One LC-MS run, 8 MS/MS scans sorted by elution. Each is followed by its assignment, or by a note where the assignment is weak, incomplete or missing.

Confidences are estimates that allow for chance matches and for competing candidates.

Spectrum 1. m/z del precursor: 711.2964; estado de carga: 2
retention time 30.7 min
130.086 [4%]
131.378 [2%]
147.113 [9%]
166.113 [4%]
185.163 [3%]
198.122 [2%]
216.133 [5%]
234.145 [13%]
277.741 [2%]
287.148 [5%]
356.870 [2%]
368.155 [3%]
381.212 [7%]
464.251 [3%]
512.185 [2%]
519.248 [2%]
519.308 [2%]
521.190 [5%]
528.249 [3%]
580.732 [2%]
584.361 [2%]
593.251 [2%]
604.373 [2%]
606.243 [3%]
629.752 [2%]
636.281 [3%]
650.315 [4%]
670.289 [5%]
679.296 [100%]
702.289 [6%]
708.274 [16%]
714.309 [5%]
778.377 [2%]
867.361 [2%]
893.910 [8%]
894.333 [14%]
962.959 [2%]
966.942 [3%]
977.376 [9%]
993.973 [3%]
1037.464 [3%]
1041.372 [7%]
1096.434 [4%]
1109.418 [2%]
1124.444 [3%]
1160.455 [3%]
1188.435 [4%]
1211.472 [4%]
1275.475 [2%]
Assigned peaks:
- 147.113: y1
- 234.145: y2
- 381.212: y3
- 528.249: y4
- 714.309: y6
- 593.251: b4
- 708.274: b5
- 894.333: b7
- 1041.372: b8
- 521.190: b8^2
- 1188.435: b9
- 1275.475: b10
- 130.086: y1-NH3
- 216.133: y2-H2O
- 464.251: y4-CH4SO
- 650.315: y6-CH4SO
- 287.148: b2-NH3
- 977.376: b8-CH4SO
- 512.185: b8-H2O^2
- 1124.444: b9-CH4SO
- 1211.472: b10-CH4SO
- 679.296: p-CH4SO^2
- 702.289: p-H2O^2
Top hit: FRC[Carbamidomethyl]EDGEM[Oxidation]FSK, 0.99
Chemical formula: C59H88N16O21S2 | Monoisotopic mass: 1420.5751 Da | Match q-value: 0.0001 | Organism: Mus musculus

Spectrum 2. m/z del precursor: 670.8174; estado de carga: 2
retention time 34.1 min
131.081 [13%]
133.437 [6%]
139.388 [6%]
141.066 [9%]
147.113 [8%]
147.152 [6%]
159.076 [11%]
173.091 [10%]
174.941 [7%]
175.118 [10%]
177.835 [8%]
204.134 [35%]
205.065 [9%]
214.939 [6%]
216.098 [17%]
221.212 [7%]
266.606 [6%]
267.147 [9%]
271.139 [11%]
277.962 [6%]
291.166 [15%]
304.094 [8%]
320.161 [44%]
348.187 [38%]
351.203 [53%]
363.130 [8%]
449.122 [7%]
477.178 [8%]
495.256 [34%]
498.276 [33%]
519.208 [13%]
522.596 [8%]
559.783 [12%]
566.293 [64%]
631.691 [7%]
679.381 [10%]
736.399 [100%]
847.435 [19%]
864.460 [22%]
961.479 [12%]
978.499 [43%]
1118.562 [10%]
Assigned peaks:
- 147.113: y1
- 291.166: y3
- 348.187: y4
- 495.256: y5
- 566.293: y6
- 679.381: y7
- 736.399: y8
- 864.460: y9
- 978.499: y10
- 159.076: b2
- 216.098: b3
- 363.130: b4
- 477.178: b5
- 847.435: y9-NH3
- 961.479: y10-NH3
- 1118.562: y12-CH4SO
- 141.066: b2-H2O
- 131.081: a2
- 205.065: GM[Oxidation] internal
Top hit: SAGM[Oxidation]NQGLAFGGSK, 0.99
Chemical formula: C55H89N17O20S | Monoisotopic mass: 1339.6190 Da | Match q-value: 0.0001 | Organism: Mus musculus

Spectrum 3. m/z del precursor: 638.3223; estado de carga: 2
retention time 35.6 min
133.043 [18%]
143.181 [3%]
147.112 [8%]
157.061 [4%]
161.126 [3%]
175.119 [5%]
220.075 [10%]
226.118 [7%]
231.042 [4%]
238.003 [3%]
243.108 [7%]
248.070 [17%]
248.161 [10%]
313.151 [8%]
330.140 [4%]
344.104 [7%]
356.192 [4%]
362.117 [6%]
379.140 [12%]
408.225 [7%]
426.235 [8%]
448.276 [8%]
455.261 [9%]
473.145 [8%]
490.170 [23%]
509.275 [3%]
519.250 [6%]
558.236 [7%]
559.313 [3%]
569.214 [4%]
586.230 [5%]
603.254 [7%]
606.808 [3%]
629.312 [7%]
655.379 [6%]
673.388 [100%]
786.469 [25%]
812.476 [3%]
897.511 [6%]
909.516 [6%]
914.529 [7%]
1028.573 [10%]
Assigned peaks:
- 147.112: y1
- 248.161: y2
- 448.276: y4
- 673.388: y6
- 786.469: y7
- 914.529: y8
- 1028.573: y9
- 248.070: b2
- 490.170: b4
- 603.254: b5
- 559.313: y5-NH3
- 655.379: y6-H2O
- 344.104: b3-H2O
- 473.145: b4-NH3
- 586.230: b5-NH3
- 133.043: a1
- 220.075: a2
- 629.312: p-H2O^2
- 226.118: PQ internal
- 243.108: NQ internal
- 313.151: PQS internal
- 330.140: SNQ internal
- 356.192: NQL internal
- 426.235: LPQS internal
Top hit: C[Carbamidomethyl]SNQLPQSITK, 0.99
Chemical formula: C52H90N16O19S | Monoisotopic mass: 1274.6289 Da | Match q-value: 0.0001 | Organism: Mus musculus

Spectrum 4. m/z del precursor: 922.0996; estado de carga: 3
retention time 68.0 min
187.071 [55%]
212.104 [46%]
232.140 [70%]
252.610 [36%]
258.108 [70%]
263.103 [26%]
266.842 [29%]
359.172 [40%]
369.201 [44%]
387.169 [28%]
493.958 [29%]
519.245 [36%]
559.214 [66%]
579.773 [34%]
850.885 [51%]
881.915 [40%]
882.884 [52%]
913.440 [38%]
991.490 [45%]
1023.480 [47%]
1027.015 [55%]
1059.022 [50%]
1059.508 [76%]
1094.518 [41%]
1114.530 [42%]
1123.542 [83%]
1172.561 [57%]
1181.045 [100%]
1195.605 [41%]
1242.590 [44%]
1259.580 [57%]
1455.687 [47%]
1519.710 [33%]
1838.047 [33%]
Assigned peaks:
- 232.140: y2
- 369.201: y3
- 579.773: y10^2
- 1259.580: y11
- 1519.710: y13
- 1023.480: y18^2
- 1059.022: y19^2
- 1094.518: y20^2
- 187.071: b2
- 258.108: b3
- 991.490: y18-CH4SO^2
- 1027.015: y19-CH4SO^2
- 1114.530: y21-NH3^2
- 387.169: b4-H2O
- 559.214: b6-H2O
Top hit: EGAFDGAAGVQELM[Oxidation]LTGNQLETM[Oxidation]HGR, 0.90
Chemical formula: C114H182N34O42S2 | Monoisotopic mass: 2763.2592 Da | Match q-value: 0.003 | Organism: Mus musculus

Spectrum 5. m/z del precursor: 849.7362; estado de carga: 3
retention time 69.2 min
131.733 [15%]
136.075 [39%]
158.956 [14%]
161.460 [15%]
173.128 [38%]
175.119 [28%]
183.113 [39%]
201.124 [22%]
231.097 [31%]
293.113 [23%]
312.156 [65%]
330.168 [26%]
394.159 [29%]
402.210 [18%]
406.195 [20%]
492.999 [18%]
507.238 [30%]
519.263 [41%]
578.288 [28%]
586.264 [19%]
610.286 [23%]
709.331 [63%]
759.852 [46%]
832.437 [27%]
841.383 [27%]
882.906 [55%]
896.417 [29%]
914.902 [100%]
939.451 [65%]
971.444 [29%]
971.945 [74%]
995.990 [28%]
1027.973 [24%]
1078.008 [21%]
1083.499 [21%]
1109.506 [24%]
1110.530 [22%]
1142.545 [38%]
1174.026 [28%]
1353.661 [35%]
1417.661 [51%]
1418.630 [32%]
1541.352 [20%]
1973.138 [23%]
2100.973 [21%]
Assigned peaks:
- 175.119: y1
- 896.417: y7
- 610.286: y10^2
- 1417.661: y12
- 709.331: y12^2
- 759.852: y13^2
- 841.383: y14^2
- 914.902: y15^2
- 971.444: y16^2
- 1027.973: y17^2
- 1109.506: y18^2
- 1174.026: y19^2
- 201.124: b2
- 330.168: b3
- 1353.661: y12-CH4SO
- 882.906: y15-CH4SO^2
- 939.451: y16-CH4SO^2
- 995.990: y17-CH4SO^2
- 183.113: b2-H2O
- 312.156: b3-H2O
- 173.128: a2
- 231.097: TE internal
- 293.113: EY internal
- 394.159: TEY internal
- 406.195: EYL internal
- 136.075: Imm-Y
Top hit: VTEYLIM[Oxidation]YTPTHADGLEM[Oxidation]QFR, 0.99
Chemical formula: C113H171N27O36S2 | Monoisotopic mass: 2546.1821 Da | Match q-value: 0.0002 | Organism: Mus musculus

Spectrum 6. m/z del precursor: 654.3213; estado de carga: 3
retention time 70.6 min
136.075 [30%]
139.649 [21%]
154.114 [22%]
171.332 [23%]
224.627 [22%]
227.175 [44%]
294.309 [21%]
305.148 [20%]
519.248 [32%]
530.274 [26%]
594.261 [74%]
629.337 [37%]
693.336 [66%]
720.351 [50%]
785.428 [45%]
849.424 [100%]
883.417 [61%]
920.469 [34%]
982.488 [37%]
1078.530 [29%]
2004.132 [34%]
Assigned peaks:
- 594.261: y5
- 693.336: y6
- 849.424: y8
- 920.469: y9
- 1078.530: y11
- 883.417: b8
- 629.337: y6-CH4SO
- 785.428: y8-CH4SO
- 136.075: Imm-Y
Top hit: ETAFTYAVSAAGVVNAM[Oxidation]SR, 0.90
Chemical formula: C84H133N23O29S | Monoisotopic mass: 1959.9360 Da | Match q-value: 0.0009 | Organism: Mus musculus

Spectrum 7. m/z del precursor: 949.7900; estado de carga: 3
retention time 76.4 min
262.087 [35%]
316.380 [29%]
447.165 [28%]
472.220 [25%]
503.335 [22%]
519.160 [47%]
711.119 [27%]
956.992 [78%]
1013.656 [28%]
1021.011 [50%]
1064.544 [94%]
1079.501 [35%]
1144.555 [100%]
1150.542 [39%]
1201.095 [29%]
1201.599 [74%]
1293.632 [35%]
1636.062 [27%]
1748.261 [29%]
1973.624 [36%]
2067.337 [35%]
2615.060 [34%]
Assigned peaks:
- 956.992: y17^2
- 1021.011: y19^2
- 1064.544: y20^2
- 1144.555: y21^2
- 1201.095: y22^2
- 1293.632: y24^2
- 262.087: b2
- 447.165: b4
- 1201.599: y22^2 isotope
Top hit: TC[Carbamidomethyl]GQIC[Carbamidomethyl]SGAPGEQDSRVNEILSALER, 0.60

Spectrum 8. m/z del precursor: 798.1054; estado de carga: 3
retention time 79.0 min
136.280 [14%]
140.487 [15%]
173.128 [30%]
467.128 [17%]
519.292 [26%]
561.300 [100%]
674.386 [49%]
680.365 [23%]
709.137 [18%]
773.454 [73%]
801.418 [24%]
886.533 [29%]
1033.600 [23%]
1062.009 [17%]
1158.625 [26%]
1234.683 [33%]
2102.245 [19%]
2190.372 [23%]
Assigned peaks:
- 561.300: y5
- 674.386: y6
- 773.454: y7
- 886.533: y8
- 1033.600: y9
- 1234.683: y11
- 801.418: b8
- 1158.625: b11
- 173.128: a2
Top hit: SLSAGKEQPFINSFLVLPSTTR, 0.90
Chemical formula: C108H174N28O33 | Monoisotopic mass: 2391.2798 Da | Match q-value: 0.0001 | Organism: Mus musculus

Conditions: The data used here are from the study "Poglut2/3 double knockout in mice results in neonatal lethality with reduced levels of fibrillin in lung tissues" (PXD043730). Taxon: Mus musculus. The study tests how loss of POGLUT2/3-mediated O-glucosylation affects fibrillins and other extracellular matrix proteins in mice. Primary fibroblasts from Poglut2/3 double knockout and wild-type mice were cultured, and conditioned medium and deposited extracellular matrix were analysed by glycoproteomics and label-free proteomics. Peptides were generated by digestion with trypsin. MS instrument: Q Exactive | fragmentation: HCD.